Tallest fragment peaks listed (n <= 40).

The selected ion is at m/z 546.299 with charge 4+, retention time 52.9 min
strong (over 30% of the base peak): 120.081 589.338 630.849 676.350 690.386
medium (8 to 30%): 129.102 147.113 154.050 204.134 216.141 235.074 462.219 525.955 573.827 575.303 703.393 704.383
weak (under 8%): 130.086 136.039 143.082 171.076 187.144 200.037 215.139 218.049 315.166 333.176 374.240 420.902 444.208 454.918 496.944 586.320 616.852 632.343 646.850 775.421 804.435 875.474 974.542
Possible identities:
  GRLSLHRTPAGNFVTLEEGK, 90%
Explained intensity: 49%
Bonds covered: 9 of 19
Source protein: Nicotinamide phosphoribosyltransferase (Nampt, Q99KQ4)
Protein positions: 428-447
Precursor neutral mass: 2181.167 Da
Order taken from the database: G1-G11
Fragment matches: 120.081 (Imm-F) | 129.102 (y1-H2O+) | 130.086 (y1-NH3+) | 147.113 (y1+) | 187.144 (int(TL-CO)) | 204.134 (y2+) | 215.139 (int(TL)) | 315.166 (y3-H2O+) | 333.176 (y3+) | 420.902 (b12+++) | 444.208 (y4-H2O+) | 462.219 (y4+) | 573.827 (b11++) | 575.303 (y5+) | 630.849 (b12++) | 676.350 (y6+) | 704.383 (b13++) | 775.421 (y7+) | 804.435 (b15++)

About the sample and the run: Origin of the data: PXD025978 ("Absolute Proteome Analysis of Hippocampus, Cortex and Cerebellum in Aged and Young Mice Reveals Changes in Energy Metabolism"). Sampled organism(s): Mus musculus. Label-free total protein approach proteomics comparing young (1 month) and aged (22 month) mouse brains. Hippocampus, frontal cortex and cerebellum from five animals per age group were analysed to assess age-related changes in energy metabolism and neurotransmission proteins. The sample: strain: C57BL/10J; extract: SDS lysate, MED FASP LysC and trypsin digest. Digestion was done with trypsin. Acquired on Q Exactive HF with HCD.